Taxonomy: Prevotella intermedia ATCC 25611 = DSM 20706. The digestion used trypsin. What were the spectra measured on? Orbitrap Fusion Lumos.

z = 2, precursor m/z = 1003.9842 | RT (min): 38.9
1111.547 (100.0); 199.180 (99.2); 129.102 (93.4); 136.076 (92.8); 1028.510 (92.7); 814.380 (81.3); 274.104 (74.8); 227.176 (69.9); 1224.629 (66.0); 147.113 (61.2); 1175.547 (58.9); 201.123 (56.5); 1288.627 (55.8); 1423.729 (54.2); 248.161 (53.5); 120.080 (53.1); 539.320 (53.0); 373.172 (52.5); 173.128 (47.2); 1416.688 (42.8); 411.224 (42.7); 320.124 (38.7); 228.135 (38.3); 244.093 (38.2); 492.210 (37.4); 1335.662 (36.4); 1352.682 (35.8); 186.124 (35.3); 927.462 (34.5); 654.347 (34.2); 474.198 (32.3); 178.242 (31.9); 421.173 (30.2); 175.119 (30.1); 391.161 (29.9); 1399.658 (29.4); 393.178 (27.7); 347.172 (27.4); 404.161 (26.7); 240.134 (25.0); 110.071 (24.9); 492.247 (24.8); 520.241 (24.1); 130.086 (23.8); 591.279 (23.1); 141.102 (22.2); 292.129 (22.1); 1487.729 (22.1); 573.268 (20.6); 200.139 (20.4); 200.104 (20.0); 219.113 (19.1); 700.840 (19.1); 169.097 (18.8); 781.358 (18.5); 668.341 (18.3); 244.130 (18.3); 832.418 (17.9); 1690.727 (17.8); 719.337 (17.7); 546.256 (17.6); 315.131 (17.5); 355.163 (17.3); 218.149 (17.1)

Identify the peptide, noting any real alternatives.
VTGDFAQLM[+15.9949]TLC[+57.0215]DKYTK
P(correct): 0.99

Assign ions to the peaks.
120.080 (imm(F)); 129.102 (y1-H2O); 130.086 (y1-NH3); 136.076 (imm(Y)); 147.113 (y1); 173.128 (a2); 200.104 (int. AQ); 201.123 (b2); 219.113 (int. FA); 240.134 (b3-H2O); 244.130 (int. DK); 248.161 (y2); 274.104 (int. TGD); 320.124 (int. GDF); 347.172 (int. FAQ); 355.163 (b4-H2O); 373.172 (b4); 391.161 (int. GDFA); 404.161 (int. C[+57.0215]DK); 411.224 (y3); 421.173 (int. TGDF); 492.247 (a5); 520.241 (b5); 539.320 (y4); 573.268 (b6-H2O); 591.279 (b6); 654.347 (y5); 719.337 (b7); 814.380 (y6); 832.418 (b8); 927.462 (y7); 1028.510 (y8); 1111.547 (y9-CH4SO); 1175.547 (y9); 1224.629 (y10-CH4SO); 1288.627 (y10); 1352.682 (y11-CH4SO); 1399.658 (y11-NH3); 1416.688 (y11); 1423.729 (y12-CH4SO); 1487.729 (y12)

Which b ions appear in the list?
b2, b4, b5, b6, b7 and b8.

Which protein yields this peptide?
Pyruvate, phosphate dikinase (CLI71_02495, A0A2A6EHQ0), residues 551 to 567; number of other genes with the same peptide: 11.

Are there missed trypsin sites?
Missed cleavage count: 1; located after K14.